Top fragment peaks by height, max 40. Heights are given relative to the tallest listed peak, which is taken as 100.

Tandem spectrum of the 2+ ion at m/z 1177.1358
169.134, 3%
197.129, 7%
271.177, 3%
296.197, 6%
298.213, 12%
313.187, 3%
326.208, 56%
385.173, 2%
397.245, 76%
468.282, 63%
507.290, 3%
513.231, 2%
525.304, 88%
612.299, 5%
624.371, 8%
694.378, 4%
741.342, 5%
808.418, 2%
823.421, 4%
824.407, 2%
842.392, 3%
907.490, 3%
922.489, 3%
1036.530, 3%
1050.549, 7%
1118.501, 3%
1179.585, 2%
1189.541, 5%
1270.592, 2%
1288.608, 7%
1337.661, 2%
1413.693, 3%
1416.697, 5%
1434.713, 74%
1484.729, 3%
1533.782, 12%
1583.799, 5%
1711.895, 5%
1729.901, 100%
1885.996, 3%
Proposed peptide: [Formyl]-LAIAAGVPVVPGTEGAVETFEAVK
Confidence in the match: 0.90
Mods: formylation on the N-terminus | Formula: C107H173N25O34 | Theoretical neutral mass: 2352.2577 Da | Explained intensity: 92% | Backbone bonds with an ion: 13 of 23 | Source protein: Pyruvate carboxylase (SMACR_05967, A0A8S8ZUM7) | Position in protein: 145-168 | Residues the ladder does not order: L1-I3, P8-V9, G12-T13, G15-A16, T19-K24
Marked peaks:
| m/z | ion |
|---|---|
| 169.134 | internal-VP-CO |
| 197.129 | internal-VP |
| 296.197 | internal-VPV |
| 298.213 | a3 |
| 313.187 | internal-IAAG |
| 326.208 | b3 |
| 385.173 | internal-PGTE |
| 397.245 | b4 |
| 468.282 | b5 |
| 507.290 | b6-H2O |
| 513.231 | internal-PGTEGA |
| 525.304 | b6 |
| 624.371 | b7 |
| 694.378 | y6 |
| 808.418 | y16-NH3++ |
| 823.421 | y7 |
| 922.489 | y8 |
| 1050.549 | y10 |
| 1179.585 | y11 |
| 1337.661 | y13 |
| 1416.697 | y14-H2O |
| 1434.713 | y14 |
| 1533.782 | y15 |
| 1711.895 | y17-H2O |
| 1729.901 | y17 |
| 1885.996 | y19 |

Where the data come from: The sample analysed here came from Sordaria macrospora. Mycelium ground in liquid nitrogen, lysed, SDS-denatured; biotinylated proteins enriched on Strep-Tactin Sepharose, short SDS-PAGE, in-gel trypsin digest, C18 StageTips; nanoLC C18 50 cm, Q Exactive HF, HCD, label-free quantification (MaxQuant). Digest: trypsin. The mass spectrometer used for acquisition was Q Exactive HF. Peaks come from MaxQuant's processed lists, in which most multiply charged fragments are given as 1+.